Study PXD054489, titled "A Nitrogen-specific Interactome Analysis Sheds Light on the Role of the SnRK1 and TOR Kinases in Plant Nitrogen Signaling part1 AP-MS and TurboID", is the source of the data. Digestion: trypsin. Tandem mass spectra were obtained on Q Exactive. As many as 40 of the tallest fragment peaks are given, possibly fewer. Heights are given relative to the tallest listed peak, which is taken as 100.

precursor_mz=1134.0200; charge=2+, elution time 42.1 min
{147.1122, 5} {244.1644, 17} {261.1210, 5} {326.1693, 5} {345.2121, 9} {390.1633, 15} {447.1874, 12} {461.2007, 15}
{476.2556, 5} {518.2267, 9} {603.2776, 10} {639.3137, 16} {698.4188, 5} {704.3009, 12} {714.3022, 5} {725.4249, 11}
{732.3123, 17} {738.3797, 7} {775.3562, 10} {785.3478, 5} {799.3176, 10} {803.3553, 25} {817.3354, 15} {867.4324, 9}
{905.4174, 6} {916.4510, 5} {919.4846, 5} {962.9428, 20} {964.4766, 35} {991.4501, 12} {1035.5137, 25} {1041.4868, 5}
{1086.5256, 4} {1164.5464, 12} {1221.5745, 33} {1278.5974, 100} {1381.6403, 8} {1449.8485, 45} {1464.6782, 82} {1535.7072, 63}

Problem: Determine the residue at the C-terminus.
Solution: Lysine, written K.

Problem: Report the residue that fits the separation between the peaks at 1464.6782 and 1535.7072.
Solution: Here the gap is 71.0290, a match for alanine (A) with its residue mass of 71.0371.

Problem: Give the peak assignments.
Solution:
y1+ +K	147.11
y2+ +P	244.16
y3+ +T	345.21
y4+ +M	476.26
y5+ +Y	639.31
y6+ +V	738.38
y7+ +E	867.43
y8+ +P	964.48
y9+ +A	1035.51
y10+ +E	1164.55
y11+ +G	1221.57
y12+ +G	1278.60
y13+ +W	1464.68
y14+ +A	1535.71
y17++ +PYE	962.94
y18++ +G	991.45
b6+	603.28
b7+ +E	732.31
b8+ +A	803.36
y16-H2O++	905.42
b7-H2O+	714.30
b8-H2O+	785.35
a8+	775.36
int(PY)	261.12
int(PEV)	326.17
int(PYE)	390.16
int(GPYE)	447.19
int(PYEA)	461.20
int(PYEAWG)	704.30

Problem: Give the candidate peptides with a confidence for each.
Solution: ADVGPYEAWGGEAPEVYMTPK
Confidence: 99%

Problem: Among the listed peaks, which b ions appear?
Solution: b6, b7 and b8.